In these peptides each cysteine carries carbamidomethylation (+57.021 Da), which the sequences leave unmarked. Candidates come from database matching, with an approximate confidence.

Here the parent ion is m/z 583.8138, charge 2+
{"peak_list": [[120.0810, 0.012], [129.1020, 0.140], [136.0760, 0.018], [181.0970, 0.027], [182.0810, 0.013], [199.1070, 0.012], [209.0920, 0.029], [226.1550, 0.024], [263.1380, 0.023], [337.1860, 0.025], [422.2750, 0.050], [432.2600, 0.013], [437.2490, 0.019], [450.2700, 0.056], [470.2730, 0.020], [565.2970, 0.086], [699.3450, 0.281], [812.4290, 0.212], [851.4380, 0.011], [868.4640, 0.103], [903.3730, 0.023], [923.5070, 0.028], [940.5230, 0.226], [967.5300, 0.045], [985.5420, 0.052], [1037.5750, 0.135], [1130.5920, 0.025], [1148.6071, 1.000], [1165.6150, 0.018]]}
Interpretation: EPKIDFRVY
Conf.: very strong
Modifications: none; Theoretical neutral mass: 1165.6132 Da; Backbone bonds with an ion: 6 of 8; Protein: Zinc finger transcription factor Trps1 (TRPS1, Q9UHF7); Location: 739-747; Observed mass: 1165.613 Da; Stretches of unproven order: D5-F6, R7-V8
Peak identities:
| m/z | ion |
|---|---|
| 120.0810 | immonium F |
| 136.0760 | immonium Y |
| 182.0810 | y1 |
| 199.1070 | a2 |
| 209.0920 | b2-H2O |
| 226.1550 | internal-PK |
| 263.1380 | y2-H2O |
| 337.1860 | b3-H2O |
| 437.2490 | y3 |
| 450.2700 | b4-H2O |
| 565.2970 | b5-H2O |
| 699.3450 | y5 |
| 812.4290 | y6 |
| 868.4640 | b7-H2O |
| 940.5230 | y7 |
| 967.5300 | b8-H2O |
| 985.5420 | b8 |
| 1037.5750 | y8 |

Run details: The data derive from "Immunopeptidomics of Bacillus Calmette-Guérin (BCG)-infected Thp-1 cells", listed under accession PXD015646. The peptides were analyzed without enzymatic digestion. Instrument for these spectra: Orbitrap Fusion Lumos.